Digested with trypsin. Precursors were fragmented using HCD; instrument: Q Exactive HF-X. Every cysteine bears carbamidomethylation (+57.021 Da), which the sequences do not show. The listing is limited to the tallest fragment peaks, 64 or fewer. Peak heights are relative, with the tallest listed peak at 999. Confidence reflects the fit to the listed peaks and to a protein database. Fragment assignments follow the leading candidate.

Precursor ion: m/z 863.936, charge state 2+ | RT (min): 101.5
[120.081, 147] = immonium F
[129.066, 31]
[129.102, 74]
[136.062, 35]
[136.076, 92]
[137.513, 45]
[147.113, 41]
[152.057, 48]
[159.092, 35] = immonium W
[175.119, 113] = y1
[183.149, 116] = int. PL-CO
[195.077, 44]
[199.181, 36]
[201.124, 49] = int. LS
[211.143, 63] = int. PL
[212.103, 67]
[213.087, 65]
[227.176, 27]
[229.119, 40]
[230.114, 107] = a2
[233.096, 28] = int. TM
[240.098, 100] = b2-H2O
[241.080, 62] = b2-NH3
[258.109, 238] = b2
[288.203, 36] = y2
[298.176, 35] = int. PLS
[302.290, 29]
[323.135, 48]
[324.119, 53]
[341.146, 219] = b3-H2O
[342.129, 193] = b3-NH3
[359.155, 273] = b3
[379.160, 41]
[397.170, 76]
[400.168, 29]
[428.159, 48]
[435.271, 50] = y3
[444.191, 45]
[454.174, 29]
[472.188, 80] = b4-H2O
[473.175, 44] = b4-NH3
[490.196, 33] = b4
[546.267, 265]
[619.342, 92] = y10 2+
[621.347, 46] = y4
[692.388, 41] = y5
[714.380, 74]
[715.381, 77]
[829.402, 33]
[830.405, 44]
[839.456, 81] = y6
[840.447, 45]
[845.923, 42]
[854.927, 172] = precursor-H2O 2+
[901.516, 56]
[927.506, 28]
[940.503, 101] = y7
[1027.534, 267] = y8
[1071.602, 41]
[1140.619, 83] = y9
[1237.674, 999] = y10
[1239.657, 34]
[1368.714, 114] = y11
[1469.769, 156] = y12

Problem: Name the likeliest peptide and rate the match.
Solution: QETMPLSTFAWFLR
Confidence in the match: firm, 99%